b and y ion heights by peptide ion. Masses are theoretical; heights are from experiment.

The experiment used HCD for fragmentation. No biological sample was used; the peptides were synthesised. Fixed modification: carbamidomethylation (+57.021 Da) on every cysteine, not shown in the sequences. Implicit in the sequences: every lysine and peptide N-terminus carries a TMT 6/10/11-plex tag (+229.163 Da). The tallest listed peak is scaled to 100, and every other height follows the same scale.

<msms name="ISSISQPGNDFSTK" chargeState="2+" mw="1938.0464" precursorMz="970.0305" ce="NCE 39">
<mz>343.254 376.276 430.286 477.323 517.318 547.788 564.355 630.402 711.424 717.434 826.451 845.493 940.494 942.546 997.515 999.567 1094.568 1113.610 1222.627 1228.637 1309.659 1375.706 1422.743 1509.775 1596.807</mz>
<intensity>85 66 53 41 100 4 44 51 62 46 14 47 9 1 9 2 90 2 3 10 14 2 2 2 4</intensity>
<label>"b1" "y1" "b2" "y2" "b3" "y8 2+" "y3" "b4" "y4" "b5" "y5" "b6" "y6" "b7" "y7" "b8" "y8" "b9" "y9" "b10" "y10" "b11" "y11" "y12" "y13"</label>
</msms>

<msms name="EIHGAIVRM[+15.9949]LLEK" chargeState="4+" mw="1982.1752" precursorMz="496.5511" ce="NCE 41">
<mz>305.182 333.692 359.213 369.211 376.276 425.753 472.297 475.287 505.318 553.338 567.349 609.356 618.402 666.377 687.921 731.486 737.414 850.498 949.567</mz>
<intensity>31 28 100 25 22 11 98 4 29 5 1 5 15 3 4 10 7 2 1</intensity>
<label>"b3 2+" "b4 2+" "b1" "b5 2+" "y1" "b6 2+" "b2" "b7 2+" "y2" "b8 2+" "y7 2+" "b3" "y3" "b4" "y10 2+" "y4" "b5" "b6" "b7"</label>
</msms>

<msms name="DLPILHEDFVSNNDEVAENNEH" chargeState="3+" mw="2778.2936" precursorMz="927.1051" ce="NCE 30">
<mz>156.077 285.119 345.197 399.162 458.281 459.784 513.205 524.305 555.334 581.819 642.248 655.353 668.418 704.887 713.285 748.403 781.502 805.425 812.353 862.446 918.561 919.960 941.396 984.481 999.907 1034.015 1047.604 1056.423 1069.534 1134.055 1162.631 1170.466 1191.077 1284.509 1309.699 1312.619 1371.541 1408.767 1470.609 1617.678 1732.704</mz>
<intensity>27 4 9 6 11 24 13 27 3 100 10 66 24 31 21 9 41 5 7 5 6 11 6 17 3 11 2 5 4 4 3 4 1 5 2 3 16 2 4 2 2</intensity>
<label>"y1" "y2" "b1" "y3" "b2" "b6 2+" "y4" "b7 2+" "b3" "b8 2+" "y5" "b9 2+" "b4" "b10 2+" "y6" "b11 2+" "b5" "b12 2+" "y7" "b13 2+" "b6" "b14 2+" "y8" "b15 2+" "y17 2+" "b16 2+" "b7" "y9" "b17 2+" "b18 2+" "b8" "y10" "b19 2+" "y11" "b9" "b21 2+" "y12" "b10" "y13" "y14" "y15"</label>
</msms>

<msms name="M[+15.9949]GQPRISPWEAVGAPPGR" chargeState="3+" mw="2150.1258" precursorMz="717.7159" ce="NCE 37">
<mz>175.119 213.627 329.193 377.206 408.223 426.246 497.283 508.281 554.305 562.286 568.796 649.847 653.373 714.369 724.410 749.887 795.431 827.932 853.453 859.460 863.451 887.971 1039.532 1136.585 1223.617 1336.701</mz>
<intensity>74 9 11 9 17 94 20 6 100 26 6 11 49 26 80 23 46 31 31 11 17 89 14 37 14 11</intensity>
<label>"y1" "y4 2+" "y3" "b1" "b5 2+" "y4" "y5" "b7 2+" "y6" "b3" "y11 2+" "b9 2+" "y7" "b10 2+" "y8" "b11 2+" "y15 2+" "b13 2+" "y9" "y16 2+" "b14 2+" "y17 2+" "y10" "y11" "y12" "y13"</label>
</msms>

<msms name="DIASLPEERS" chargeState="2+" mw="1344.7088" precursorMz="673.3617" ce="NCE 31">
<mz>262.151 345.197 391.194 458.281 529.318 616.350 617.289 620.840 729.434 817.405 888.442 955.530 1001.526 1084.572</mz>
<intensity>25 65 100 23 29 42 18 65 66 16 23 40 17 9</intensity>
<label>"y2" "b1" "y3" "b2" "b3" "b4" "y5" "b9 2+" "b5" "y7" "y8" "b7" "y9" "b8"</label>
</msms>